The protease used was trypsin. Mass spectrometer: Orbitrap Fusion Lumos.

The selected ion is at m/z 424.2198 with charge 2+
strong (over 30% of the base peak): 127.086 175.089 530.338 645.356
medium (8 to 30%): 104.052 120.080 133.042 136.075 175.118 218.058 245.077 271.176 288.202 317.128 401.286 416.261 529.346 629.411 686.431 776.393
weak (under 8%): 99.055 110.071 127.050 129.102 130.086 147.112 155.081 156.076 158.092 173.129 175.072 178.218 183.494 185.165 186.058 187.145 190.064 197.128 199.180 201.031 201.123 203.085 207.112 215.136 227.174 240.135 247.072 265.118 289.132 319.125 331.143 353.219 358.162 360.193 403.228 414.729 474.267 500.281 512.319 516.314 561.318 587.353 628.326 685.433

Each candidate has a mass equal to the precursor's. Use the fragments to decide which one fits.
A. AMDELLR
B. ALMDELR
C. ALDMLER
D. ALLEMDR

Answer: A
Matched b and y ions: 7 for A, 3 for B, 2 for C and 2 for D.

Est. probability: 0.99
Peak annotations: 104.052 = imm M, 158.092 = y1-NH3, 175.089 = a2, 175.118 = y1, 199.180 = int(LL-CO), 203.085 = b2, 227.174 = int(LL), 245.077 = int(DE), 247.072 = int(MD), 271.176 = y2-NH3, 288.202 = y2, 358.162 = int(DEL), 401.286 = y3, 512.319 = y4-H2O, 530.338 = y4, 628.326 = y5-NH3, 645.356 = y5, 776.393 = y6
Further peaks fit a co-eluting peptide: C[+57.0215]GVLGALR (2+), giving 218.058 = b2, 317.128 = b3, 416.261 = y4, 529.346 = y5, 685.433 = y7